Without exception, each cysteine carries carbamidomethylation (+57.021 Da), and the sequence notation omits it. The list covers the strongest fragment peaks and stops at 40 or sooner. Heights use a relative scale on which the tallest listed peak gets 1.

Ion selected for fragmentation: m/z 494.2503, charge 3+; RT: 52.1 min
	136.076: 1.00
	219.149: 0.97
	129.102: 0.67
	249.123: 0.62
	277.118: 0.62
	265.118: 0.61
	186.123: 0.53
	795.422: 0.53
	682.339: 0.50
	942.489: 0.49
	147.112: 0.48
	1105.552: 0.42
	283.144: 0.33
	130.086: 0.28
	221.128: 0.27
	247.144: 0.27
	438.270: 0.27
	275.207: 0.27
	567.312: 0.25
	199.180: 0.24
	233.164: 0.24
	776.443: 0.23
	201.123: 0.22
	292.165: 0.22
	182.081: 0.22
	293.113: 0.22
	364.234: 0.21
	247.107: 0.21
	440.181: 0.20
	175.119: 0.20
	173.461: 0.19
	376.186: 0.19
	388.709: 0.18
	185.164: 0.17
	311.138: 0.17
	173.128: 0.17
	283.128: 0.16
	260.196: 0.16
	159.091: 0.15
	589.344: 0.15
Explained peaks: 147.112 is y1, 275.207 is y2, 438.270 is y3, 567.312 is y4, 682.339 is y5, 795.422 is y6, 942.489 is y7, 1105.552 is y8, 247.144 is b2, 376.186 is b3, 129.102 is y1-18, 130.086 is y1-17, 219.149 is a2, 249.123 is internal FE-28, 265.118 is internal EY-28, 277.118 is internal FE, 283.144 is internal YF-28, 292.165 is internal YK, 293.113 is internal EY, 311.138 is internal YF, 440.181 is internal FEY, 136.076 is imm Y
Sequence: VFEYFLDEYKK, 99%
Modifications: none
Error: +0.3 ppm
Matched intensity: 71%
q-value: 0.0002
Neutral mass: 1479.729 Da

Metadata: Mouse cecal microbial communities were incubated anaerobically in diluted medium with inulin, either unlabeled or uniformly 13C-labeled, to trace substrate assimilation into proteins by proteomic stable isotope probing. Samples were taken over a 24-hour time course (0–24 h) with biological replicates and analysed by label-free metaproteomics. Proteolytic enzyme: trypsin. Fragmentation by HCD; spectra measured on Orbitrap Fusion.